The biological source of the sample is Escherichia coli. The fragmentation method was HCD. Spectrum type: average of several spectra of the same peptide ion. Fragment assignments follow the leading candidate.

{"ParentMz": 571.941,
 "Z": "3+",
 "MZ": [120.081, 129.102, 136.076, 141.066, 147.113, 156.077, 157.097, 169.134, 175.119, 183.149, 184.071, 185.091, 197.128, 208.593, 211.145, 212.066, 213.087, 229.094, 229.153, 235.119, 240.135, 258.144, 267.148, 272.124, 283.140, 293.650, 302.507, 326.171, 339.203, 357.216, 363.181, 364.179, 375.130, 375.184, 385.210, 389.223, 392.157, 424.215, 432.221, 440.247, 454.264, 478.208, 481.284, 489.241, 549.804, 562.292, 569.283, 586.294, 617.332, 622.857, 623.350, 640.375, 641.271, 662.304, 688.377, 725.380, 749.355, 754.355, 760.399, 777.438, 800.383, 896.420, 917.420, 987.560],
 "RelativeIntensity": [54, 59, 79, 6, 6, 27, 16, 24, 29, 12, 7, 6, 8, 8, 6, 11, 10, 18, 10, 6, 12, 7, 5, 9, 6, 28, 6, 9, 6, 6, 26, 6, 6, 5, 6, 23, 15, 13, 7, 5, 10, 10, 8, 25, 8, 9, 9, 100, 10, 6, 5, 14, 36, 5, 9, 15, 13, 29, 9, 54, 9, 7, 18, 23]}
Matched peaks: 175.119 [y1] | 432.221 [y3] | 489.241 [y4] | 586.294 [y5] | 293.650 [y5++] | 749.355 [y6] | 375.184 [y6++] | 896.420 [y7] | 157.097 [b2] | 357.216 [b4] | 339.203 [b4-H2O] | 800.383 [b9-H2O] | 129.102 [a2] | 240.135 [GVT-H2O internal] | 258.144 [GVT internal] | 283.140 [PGQ internal] | 120.081 [Imm-F] | 136.076 [Imm-Y]
Candidate: VGVTASSDTFYPGQER
Confidence: almost certain
Molecular formula: C74H112N20O27
Bonds covered: 8 of 15
Stretches of unproven order: V1-G2, V3-T4, A5-T9, Q14-E15